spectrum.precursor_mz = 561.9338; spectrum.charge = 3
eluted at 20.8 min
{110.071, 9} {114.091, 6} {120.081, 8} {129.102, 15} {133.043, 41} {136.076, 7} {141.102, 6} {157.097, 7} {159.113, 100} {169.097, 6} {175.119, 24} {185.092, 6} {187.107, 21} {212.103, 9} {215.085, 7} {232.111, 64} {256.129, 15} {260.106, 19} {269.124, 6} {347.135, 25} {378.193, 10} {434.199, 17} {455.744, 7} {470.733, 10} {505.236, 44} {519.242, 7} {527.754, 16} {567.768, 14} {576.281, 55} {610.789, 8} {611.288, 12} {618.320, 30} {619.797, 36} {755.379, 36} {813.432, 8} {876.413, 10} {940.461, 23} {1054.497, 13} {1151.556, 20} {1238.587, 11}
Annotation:
* 159.113 = a(2)
* 232.111 = int VC(cam)-CO
* 576.281 = y(11)^2
* 505.236 = y(5)
* 133.043 = imm. C(cam)
* 755.379 = y(7)
* 619.797 = y(12)^2
* 618.320 = y(6)
* 347.135 = b(3)
* 175.119 = y(1)
* 940.461 = y(9)
* 187.107 = b(2)
* 1151.556 = y(11)
* 260.106 = int VC(cam)
* 434.199 = y(4)
* 527.754 = y(10)^2
* 567.768 = y(11)-NH3^2
* 1054.497 = y(10)
* 611.288 = y(12)-NH3^2
* 1238.587 = y(12)
* 470.733 = y(9)^2
* 378.193 = y(7)^2
* 110.071 = imm. H
* 212.103 = int PN
* 610.789 = y(12)-H2O^2
* 157.097 = int SP-CO
* 519.242 = y(10)-NH3^2
* 169.097 = b(2)-H2O
* 185.092 = int SP
* 269.124 = int PNG
Candidates, best first:
1. SVC(cam)VSPNGQHLASGDR, 0.99
Mods: carbamidomethylation on C3
Theoretical neutral mass: 1682.7795 Da
Precursor mass error: +0.1 ppm
Share of listed intensity explained: 89%
Precursor neutral mass: 1682.780 Da
Stretches of unproven order: S1-V2, G8-Q9, S13-D15

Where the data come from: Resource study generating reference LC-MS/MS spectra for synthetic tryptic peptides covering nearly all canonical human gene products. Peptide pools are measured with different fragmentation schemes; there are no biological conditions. Conditions of this sample: run type: standard. The spectra were recorded with HCD fragmentation. The peptides are synthetic standards.